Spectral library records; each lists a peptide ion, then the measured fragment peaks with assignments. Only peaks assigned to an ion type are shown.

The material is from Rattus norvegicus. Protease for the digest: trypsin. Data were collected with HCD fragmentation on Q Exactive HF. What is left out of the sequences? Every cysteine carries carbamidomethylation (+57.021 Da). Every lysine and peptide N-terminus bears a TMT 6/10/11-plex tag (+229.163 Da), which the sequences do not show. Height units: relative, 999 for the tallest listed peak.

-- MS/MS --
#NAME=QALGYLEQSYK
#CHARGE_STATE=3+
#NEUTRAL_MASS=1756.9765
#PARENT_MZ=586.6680
         M/Z    INTENSITY   annotation
======================================
     101.071          101        Imm-Q
     102.055          151        Imm-E
     136.076          926        Imm-Y
     230.170          499      tag ion
     243.135           78  LE internal
     358.229           58           b1
     368.714           74     y4-H2O^2
     376.276          999           y1
     429.268           83           b2
     514.359           93           a3
     539.340          328           y2
     542.351          118           b3
     599.372          478           b4
     626.371          363           y3
     734.443          173           a5
     736.426           53       y4-H2O
     737.407           93       y4-NH3
     762.436          612           b5
     865.460           51       y5-H2O
     875.521          201           b6
     883.472           74           y5
    1004.563          103           b7
How sure: almost certain, 99%

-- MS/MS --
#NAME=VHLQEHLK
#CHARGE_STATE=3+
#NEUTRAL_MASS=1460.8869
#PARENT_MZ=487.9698
         M/Z    INTENSITY   annotation
======================================
     101.071           62        Imm-Q
     110.072          444        Imm-H
     230.170          359      tag ion
     313.713           52         y3^2
     329.238           37           b1
     354.224           53         b4^2
     376.276          999           y1
     466.297          133           b2
     626.421           49           y3
     707.438           41           b4
     836.483           51           b5
How sure: almost certain, 99%

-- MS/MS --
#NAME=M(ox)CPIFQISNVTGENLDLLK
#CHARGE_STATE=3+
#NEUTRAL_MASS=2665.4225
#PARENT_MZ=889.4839
         M/Z    INTENSITY   annotation
======================================
     101.072          104        Imm-Q
     120.081          313        Imm-F
     230.170          449      tag ion
     376.276          999           y1
     489.360          504           y2
     537.236          112           b2
     602.445          313           y3
     717.473          458           y4
     747.374          571           b4
     894.441          259           b5
     944.605          194           y6
     958.505           95     b6-CH4SO
    1022.502          406           b6
    1130.666          235           y8
    1135.589          165           b7
    1231.712          348           y9
How sure: almost certain, 99%